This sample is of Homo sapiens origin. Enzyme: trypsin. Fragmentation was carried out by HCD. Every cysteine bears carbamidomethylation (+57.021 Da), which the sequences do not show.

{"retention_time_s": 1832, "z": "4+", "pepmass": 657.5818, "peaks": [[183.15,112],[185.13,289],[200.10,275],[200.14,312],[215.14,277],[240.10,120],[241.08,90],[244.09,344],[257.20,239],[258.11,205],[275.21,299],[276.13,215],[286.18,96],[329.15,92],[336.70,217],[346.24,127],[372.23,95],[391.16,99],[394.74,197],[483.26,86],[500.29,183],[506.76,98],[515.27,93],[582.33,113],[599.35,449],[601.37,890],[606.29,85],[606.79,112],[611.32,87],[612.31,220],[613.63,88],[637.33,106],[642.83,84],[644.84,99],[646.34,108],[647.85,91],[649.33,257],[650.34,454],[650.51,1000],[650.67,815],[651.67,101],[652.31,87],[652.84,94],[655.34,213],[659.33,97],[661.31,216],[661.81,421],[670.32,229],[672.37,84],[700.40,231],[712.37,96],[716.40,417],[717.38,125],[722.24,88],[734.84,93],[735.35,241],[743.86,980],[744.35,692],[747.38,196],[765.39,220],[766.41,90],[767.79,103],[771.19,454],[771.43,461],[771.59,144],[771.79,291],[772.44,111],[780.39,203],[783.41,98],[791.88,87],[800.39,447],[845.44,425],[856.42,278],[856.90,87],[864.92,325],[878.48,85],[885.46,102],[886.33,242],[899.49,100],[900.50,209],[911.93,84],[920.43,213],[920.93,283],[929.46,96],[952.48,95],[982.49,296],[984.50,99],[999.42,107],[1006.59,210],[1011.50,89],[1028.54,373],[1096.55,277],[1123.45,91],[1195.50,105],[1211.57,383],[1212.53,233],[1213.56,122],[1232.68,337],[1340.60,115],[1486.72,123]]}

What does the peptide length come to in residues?
Peptide length = 23 residues.

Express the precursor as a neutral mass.
2626.298 Da, from (m/z − 1.00728) × 4.

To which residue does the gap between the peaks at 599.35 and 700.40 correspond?
The match is threonine (T): gap 101.05, residue mass 101.05.

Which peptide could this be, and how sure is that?
KKDQVTAQEIFQDNHEDGPTAKK (almost certain)

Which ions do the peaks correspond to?
743.86 [y13 2+], 601.37 [y6], 771.43 [b7], 599.35 [b5], 800.39 [y14 2+], 845.44 [y8], 661.81 [y12-NH3 2+], 716.40 [y7], 1211.57 [y11], 1028.54 [b9], 244.09 [DQ internal], 864.92 [y15 2+], 200.14 [AK internal], 275.21 [y2], 982.49 [y9], 920.93 [y16-NH3 2+ M+1], 1096.55 [y10], 200.10 [AQ internal], 735.35 [y13-NH3 2+], 257.20 [b2], 700.40 [b6], 670.32 [y12 2+], 661.31 [y12-H2O 2+], 276.13 [FQ internal], 920.43 [y16-NH3 2+], 258.11 [QE internal], 500.29 [b4], 346.24 [y3], 1486.72 [y13], 240.10 [QE-H2O internal], 582.33 [b5-NH3], 606.79 [y11 2+ M+1], 899.49 [b8], 391.16 [FQD internal], 644.84 [b11 2+], 372.23 [b3], 734.84 [y13-H2O 2+], 329.15 [AQE internal], 766.41 [b13 2+], 1011.50 [b9-NH3], 791.88 [y14-NH3 2+], 483.26 [b4-NH3], 606.29 [y11 2+]

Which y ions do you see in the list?
y2, y3, y6, y7, y8, y9, y10, y11, y12, y13, y14 and y15.

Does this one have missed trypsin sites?
3 altogether: after K1, K2 and K22.

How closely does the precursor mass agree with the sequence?
Computed m/z 657.5820, giving -0.2 ppm error.

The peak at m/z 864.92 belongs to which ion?
The signal at m/z 864.92 is annotated y15 2+: the last 15 residues (EIFQDNHEDGPTAKK), charge 2+.